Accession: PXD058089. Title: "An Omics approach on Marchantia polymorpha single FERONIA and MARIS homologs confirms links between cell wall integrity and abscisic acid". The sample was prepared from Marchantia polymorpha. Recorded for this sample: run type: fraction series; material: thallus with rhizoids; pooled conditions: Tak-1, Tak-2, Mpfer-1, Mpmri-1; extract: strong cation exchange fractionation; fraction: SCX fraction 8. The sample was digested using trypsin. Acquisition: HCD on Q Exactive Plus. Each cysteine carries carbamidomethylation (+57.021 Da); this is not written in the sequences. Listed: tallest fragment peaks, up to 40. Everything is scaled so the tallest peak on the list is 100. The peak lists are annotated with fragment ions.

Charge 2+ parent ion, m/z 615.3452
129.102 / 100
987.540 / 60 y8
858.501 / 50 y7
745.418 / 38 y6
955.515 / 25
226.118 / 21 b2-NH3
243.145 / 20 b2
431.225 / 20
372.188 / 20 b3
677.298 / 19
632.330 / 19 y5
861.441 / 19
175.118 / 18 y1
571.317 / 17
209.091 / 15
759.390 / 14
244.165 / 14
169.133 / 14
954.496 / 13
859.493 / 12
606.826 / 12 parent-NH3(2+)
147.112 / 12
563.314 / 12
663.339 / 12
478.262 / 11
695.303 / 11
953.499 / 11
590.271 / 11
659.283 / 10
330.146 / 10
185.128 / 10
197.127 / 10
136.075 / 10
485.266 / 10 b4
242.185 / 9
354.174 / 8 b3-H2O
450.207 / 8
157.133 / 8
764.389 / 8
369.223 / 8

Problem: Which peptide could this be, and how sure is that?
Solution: NKEIITLNER (secure)

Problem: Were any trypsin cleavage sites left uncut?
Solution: The sequence shows 1: after K2.

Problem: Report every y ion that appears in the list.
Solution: y1, y5, y6, y7 and y8.